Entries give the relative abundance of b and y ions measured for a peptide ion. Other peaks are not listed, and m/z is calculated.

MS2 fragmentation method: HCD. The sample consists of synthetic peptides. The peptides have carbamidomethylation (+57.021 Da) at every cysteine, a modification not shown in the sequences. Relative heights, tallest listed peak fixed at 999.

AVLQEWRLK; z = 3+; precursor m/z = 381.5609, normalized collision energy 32
147.113 [140] [y1]
171.113 [264] [b2]
260.197 [63] [y2]
301.692 [38] [y4^2]
366.214 [13] [y5^2]
416.298 [141] [y3]
430.243 [122] [y6^2]
486.785 [174] [y7^2]
536.319 [10] [y8^2]
602.377 [575] [y4]
731.420 [999] [y5]
859.478 [425] [y6]
972.562 [39] [y7]

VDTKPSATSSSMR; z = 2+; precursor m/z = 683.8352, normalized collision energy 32
175.119 [23] [y1]
215.103 [62] [b2]
316.150 [32] [b3]
393.191 [5] [y3]
444.245 [6] [b4]
462.216 [79] [y9^2]
526.264 [59] [y10^2]
541.298 [7] [b5]
567.255 [21] [y5]
576.788 [75] [y11^2]
634.301 [28] [y12^2]
668.303 [36] [y6]
699.367 [8] [b7]
739.340 [25] [y7]
826.372 [58] [y8]
923.425 [999] [y9]
1051.520 [19] [y10]
1152.568 [14] [y11]

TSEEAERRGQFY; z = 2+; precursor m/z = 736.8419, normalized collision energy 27
182.081 [72] [y1]
189.087 [119] [b2]
318.130 [66] [b3]
329.150 [313] [y2]
413.720 [999] [y6^2]
447.172 [111] [b4]
480.231 [177] [b8^2]
508.741 [137] [b9^2]
513.759 [574] [y8^2]
572.771 [184] [b10^2]
578.281 [706] [y9^2]
642.802 [106] [y10^2]
646.305 [357] [b11^2]
647.252 [213] [b6]
686.318 [81] [y11^2]
803.353 [80] [b7]
826.432 [495] [y6]

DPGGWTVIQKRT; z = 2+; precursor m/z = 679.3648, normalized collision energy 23
213.087 [4] [b2]
270.108 [3] [b3]
276.167 [8] [y2]
327.130 [10] [b4]
404.262 [10] [y3]
513.209 [20] [b5]
516.303 [10] [y8^2]
532.320 [14] [y4]
544.814 [17] [y9^2]
573.325 [38] [y10^2]
614.257 [9] [b6]
619.836 [30] [b11^2]
621.851 [999] [y11^2]
645.404 [20] [y5]
713.325 [10] [b7]
744.473 [14] [y6]
826.409 [7] [b8]
845.520 [33] [y7]
954.468 [3] [b9]
1031.600 [7] [y8]
1145.643 [6] [y10]

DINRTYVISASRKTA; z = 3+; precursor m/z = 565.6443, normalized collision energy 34
191.103 [54] [y2]
229.118 [69] [b2]
281.669 [29] [y5^2]
300.659 [49] [b5^2]
317.188 [65] [y6^2]
319.198 [15] [y3]
360.704 [221] [y7^2]
382.190 [95] [b6^2]
417.246 [170] [y8^2]
431.725 [39] [b7^2]
466.780 [19] [y9^2]
475.299 [20] [y4]
499.262 [52] [b4]
562.331 [180] [y5]
598.835 [77] [y11^2]
600.310 [213] [b5]
633.368 [279] [y6]
688.868 [122] [b12^2]
720.400 [999] [y7]
733.907 [160] [y13^2]
752.915 [60] [b13^2]
763.373 [445] [b6]
833.484 [328] [y8]
862.442 [554] [b7]
932.552 [40] [y9]
975.526 [50] [b8]

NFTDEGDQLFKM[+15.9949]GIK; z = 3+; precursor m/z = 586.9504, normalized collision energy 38
147.113 [999] [y1]
159.113 [34] [y3^2]
260.197 [148] [y2]
262.119 [312] [b2]
317.218 [357] [y3]
363.166 [58] [b3]
370.212 [65] [y6^2]
426.754 [34] [y7^2]
464.254 [448] [y4]
490.784 [109] [y8^2]
548.297 [86] [y9^2]
576.808 [348] [y10^2]
592.349 [420] [y5]
641.329 [251] [y11^2]
698.842 [247] [y12^2]
739.417 [688] [y6]
749.366 [228] [y13^2]
822.901 [32] [y14^2]
852.501 [318] [y7]
980.560 [100] [y8]
1095.587 [36] [y9]
1152.608 [130] [y10]
1281.651 [34] [y11]

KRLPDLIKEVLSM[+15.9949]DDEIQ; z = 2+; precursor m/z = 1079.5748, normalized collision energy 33
147.076 [848] [y1]
260.160 [485] [y2]
285.203 [274] [b2]
398.287 [184] [b3]
547.340 [245] [b9^2]
596.874 [284] [b10^2]
610.367 [999] [b5]
653.416 [203] [b11^2]
696.932 [136] [b12^2]
723.451 [492] [b6]
836.535 [680] [b7]
885.477 [326] [b15^2]
949.998 [223] [b16^2]
964.630 [485] [b8]

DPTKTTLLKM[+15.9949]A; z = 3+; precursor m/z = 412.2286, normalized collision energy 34
213.087 [156] [b2]
237.090 [999] [y2]
239.638 [104] [y4^2]
296.180 [24] [y5^2]
314.135 [115] [b3]
322.666 [15] [b6^2]
365.185 [930] [y3]
442.230 [76] [b4]
461.276 [69] [y8^2]
478.269 [888] [y4]
511.799 [114] [y9^2]
543.277 [70] [b5]
560.326 [25] [y10^2]
591.353 [150] [y5]
644.325 [135] [b6]
692.401 [76] [y6]
757.409 [42] [b7]
793.449 [99] [y7]
870.493 [15] [b8]
921.544 [18] [y8]

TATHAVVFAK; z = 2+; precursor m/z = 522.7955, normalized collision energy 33
147.113 [999] [y1]
173.092 [157] [b2]
218.150 [300] [y2]
365.218 [95] [y3]
386.229 [223] [y7^2]
411.199 [28] [b4]
436.753 [279] [y8^2]
464.287 [90] [y4]
472.272 [74] [y9^2]
482.236 [125] [b5]
563.355 [71] [y5]
581.304 [111] [b6]
634.392 [256] [y6]
680.373 [149] [b7]
771.451 [113] [y7]
872.499 [99] [y8]

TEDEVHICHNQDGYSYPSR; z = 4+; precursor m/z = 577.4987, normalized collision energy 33
175.119 [162] [y1]
180.106 [151] [y3^2]
231.098 [187] [b2]
261.637 [25] [y4^2]
262.151 [77] [y2]
346.124 [58] [b3]
356.151 [23] [b6^2]
359.204 [999] [y3]
475.167 [41] [b4]
512.544 [25] [b13^3]
522.267 [226] [y4]
578.586 [47] [y14^3]
609.299 [549] [y5]
611.609 [31] [y15^3]
618.259 [67] [b10^2]
662.289 [61] [y11^2]
682.288 [67] [b11^2]
692.966 [61] [y17^3]
711.294 [49] [b6]
735.980 [43] [y18^3]
739.802 [77] [b12^2]
742.305 [51] [y12^2]
768.313 [217] [b13^2]
772.362 [97] [y6]
798.847 [66] [y13^2]
829.384 [221] [y7]
849.844 [42] [b14^2]
867.376 [66] [y14^2]
893.360 [43] [b15^2]
944.411 [134] [y8]
984.409 [27] [b8]
1072.469 [37] [y9]
1121.468 [22] [b9]